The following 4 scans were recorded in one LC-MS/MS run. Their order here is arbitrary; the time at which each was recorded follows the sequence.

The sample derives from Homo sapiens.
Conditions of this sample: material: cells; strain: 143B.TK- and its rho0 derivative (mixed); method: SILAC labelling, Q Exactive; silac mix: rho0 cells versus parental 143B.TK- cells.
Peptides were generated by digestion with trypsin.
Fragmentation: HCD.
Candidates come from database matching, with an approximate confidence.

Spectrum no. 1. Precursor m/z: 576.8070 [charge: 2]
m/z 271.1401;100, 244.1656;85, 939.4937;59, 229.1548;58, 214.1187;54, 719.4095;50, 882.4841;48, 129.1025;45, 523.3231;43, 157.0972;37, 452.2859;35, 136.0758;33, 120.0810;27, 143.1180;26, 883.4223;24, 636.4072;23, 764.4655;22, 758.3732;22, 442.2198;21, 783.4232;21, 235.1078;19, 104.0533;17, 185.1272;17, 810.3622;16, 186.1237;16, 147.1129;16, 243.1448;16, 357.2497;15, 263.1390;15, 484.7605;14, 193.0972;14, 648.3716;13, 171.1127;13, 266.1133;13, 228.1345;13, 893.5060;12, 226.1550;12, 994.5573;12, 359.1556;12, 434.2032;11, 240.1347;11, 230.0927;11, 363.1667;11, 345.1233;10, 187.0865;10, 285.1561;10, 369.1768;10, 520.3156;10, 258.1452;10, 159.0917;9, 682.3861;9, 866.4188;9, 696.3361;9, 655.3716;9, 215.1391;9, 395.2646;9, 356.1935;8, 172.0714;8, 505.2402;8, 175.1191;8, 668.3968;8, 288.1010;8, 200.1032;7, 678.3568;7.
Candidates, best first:
#1 (+43.01)-GLGYAQYLPK (99%)
Annotation: 147.1129 -> y1 | 244.1656 -> y2 | 357.2497 -> y3 | 520.3156 -> y4 | 648.3716 -> y5 | 719.4095 -> y6 | 939.4937 -> y8 | 214.1187 -> b2 | 271.1401 -> b3 | 434.2032 -> b4 | 505.2402 -> b5 | 129.1025 -> y1-H2O | 226.1550 -> y2-H2O | 186.1237 -> a2 | 243.1448 -> a3 | 363.1667 -> internal YAQ | 136.0758 -> imm(Y)
RT (min): 163.0

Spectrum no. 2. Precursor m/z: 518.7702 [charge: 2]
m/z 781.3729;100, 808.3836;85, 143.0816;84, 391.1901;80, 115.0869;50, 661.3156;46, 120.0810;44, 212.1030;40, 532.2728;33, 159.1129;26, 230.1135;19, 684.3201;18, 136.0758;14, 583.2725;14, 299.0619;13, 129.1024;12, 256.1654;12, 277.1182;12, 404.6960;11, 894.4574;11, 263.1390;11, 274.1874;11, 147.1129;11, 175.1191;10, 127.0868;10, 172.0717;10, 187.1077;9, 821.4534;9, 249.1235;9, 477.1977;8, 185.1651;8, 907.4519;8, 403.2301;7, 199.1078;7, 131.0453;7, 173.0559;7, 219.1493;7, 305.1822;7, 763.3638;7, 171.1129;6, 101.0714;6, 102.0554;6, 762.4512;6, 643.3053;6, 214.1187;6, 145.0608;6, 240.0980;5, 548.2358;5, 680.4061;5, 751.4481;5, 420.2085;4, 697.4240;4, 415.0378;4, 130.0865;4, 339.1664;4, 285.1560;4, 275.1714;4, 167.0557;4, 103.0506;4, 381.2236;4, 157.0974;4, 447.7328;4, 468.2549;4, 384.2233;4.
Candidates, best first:
#1 (+43.01)-VLPTYDASK (99%)
Annotation: 147.1129 -> y1 | 305.1822 -> y3 | 420.2085 -> y4 | 583.2725 -> y5 | 684.3201 -> y6 | 781.3729 -> y7 | 391.1901 -> y7++ | 894.4574 -> y8 | 447.7328 -> y8++ | 143.0816 -> b1 | 256.1654 -> b2 | 129.1024 -> y1-H2O | 130.0865 -> y1-NH3 | 763.3638 -> y7-H2O | 115.0869 -> a1 | 171.1129 -> internal PT-CO | 199.1078 -> internal PT | 477.1977 -> internal PTYD | 548.2358 -> internal PTYDA | 136.0758 -> imm(Y)
RT (min): 103.1

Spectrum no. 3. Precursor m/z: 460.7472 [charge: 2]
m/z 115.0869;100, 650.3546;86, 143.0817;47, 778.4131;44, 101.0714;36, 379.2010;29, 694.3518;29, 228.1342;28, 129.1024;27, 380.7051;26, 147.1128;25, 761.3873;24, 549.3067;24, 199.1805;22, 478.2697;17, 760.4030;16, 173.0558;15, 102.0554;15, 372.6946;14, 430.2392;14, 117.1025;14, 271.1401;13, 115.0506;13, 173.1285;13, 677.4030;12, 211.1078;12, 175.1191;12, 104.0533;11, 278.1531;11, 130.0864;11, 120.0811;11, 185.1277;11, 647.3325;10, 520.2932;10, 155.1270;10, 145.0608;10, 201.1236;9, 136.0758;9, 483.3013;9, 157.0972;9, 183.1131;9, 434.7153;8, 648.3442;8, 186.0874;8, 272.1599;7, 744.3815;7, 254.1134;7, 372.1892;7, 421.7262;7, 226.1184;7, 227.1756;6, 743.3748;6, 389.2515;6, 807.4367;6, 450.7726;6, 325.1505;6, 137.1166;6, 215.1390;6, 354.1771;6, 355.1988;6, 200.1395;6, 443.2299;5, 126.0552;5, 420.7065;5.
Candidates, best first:
#1 (+43.01)-VQTAVTMK (99%)
Annotation: 147.1128 -> y1 | 278.1531 -> y2 | 379.2010 -> y3 | 478.2697 -> y4 | 549.3067 -> y5 | 650.3546 -> y6 | 778.4131 -> y7 | 143.0817 -> b1 | 271.1401 -> b2 | 372.1892 -> b3 | 443.2299 -> b4 | 129.1024 -> y1-H2O | 130.0864 -> y1-NH3 | 760.4030 -> y7-H2O | 761.3873 -> y7-NH3 | 380.7051 -> y7-H2O++ | 254.1134 -> b2-NH3 | 354.1771 -> b3-H2O | 115.0869 -> a1 | 173.1285 -> internal VT-CO | 183.1131 -> internal VT-H2O | 201.1236 -> internal VT | 272.1599 -> internal TAV | 101.0714 -> imm(Q) | 104.0533 -> imm(M)
RT (min): 66.7

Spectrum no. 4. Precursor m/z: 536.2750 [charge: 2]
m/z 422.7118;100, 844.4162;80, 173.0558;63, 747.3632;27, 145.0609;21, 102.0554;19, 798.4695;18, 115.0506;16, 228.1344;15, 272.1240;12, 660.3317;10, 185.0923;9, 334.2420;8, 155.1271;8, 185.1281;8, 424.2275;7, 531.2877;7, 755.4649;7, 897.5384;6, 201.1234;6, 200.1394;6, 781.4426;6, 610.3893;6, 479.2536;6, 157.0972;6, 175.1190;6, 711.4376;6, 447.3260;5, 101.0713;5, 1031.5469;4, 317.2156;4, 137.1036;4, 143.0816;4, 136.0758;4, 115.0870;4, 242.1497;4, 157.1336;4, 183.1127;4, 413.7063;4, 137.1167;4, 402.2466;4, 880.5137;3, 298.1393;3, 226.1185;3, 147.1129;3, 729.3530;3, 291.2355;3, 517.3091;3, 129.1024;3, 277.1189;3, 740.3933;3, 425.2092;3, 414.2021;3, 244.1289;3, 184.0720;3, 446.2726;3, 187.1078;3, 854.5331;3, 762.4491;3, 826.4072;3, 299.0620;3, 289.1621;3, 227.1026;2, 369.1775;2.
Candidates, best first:
#1 (+43.01)-ALPSEELNR (99%)
Annotation: 175.1190 -> y1 | 289.1621 -> y2 | 402.2466 -> y3 | 531.2877 -> y4 | 660.3317 -> y5 | 747.3632 -> y6 | 844.4162 -> y7 | 422.7118 -> y7++ | 479.2536 -> y8++ | 115.0506 -> b1 | 228.1344 -> b2 | 729.3530 -> y6-H2O | 826.4072 -> y7-H2O | 413.7063 -> y7-H2O++ | 414.2021 -> y7-NH3++ | 200.1394 -> a2 | 157.0972 -> internal PS-CO | 185.0923 -> internal PS | 102.0554 -> imm(E)
RT (min): 80.0